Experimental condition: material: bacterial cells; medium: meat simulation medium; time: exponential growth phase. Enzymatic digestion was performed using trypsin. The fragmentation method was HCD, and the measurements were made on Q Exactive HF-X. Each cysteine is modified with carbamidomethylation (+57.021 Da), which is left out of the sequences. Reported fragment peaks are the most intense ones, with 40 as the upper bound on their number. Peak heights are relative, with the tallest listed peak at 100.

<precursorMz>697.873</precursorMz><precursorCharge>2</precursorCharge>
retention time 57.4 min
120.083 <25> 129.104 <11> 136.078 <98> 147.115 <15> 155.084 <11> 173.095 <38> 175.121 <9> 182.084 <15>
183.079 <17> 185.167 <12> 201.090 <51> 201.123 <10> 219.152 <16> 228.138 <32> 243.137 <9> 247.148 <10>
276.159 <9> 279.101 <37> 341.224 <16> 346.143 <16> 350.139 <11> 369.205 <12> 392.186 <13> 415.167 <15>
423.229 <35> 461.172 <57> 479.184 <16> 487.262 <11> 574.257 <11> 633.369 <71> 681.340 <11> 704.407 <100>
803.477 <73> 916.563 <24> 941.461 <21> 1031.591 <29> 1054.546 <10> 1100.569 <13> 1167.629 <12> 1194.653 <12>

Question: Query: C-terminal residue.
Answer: Lysine, symbol K.

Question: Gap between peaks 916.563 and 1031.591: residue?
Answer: Subtraction gives 115.028, which matches the residue mass of aspartate (D) (115.027).

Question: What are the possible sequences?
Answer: EAYDLVAPIFEK [very high, 99%]

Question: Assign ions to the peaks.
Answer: 120.083 (immonium F), 129.104 (y1-18), 136.078 (immonium Y), 147.115 (y1), 173.095 (a2), 183.079 (b2-18), 201.090 (b2), 276.159 (y2), 279.101 (YD internal), 346.143 (b3-18), 350.139 (AYD internal), 392.186 (YDL internal), 423.229 (y3), 461.172 (b4-18), 479.184 (b4), 487.262 (PIFE internal), 574.257 (b5-18), 633.369 (y5), 704.407 (y6), 803.477 (y7), 916.563 (y8), 1031.591 (y9), 1194.653 (y10)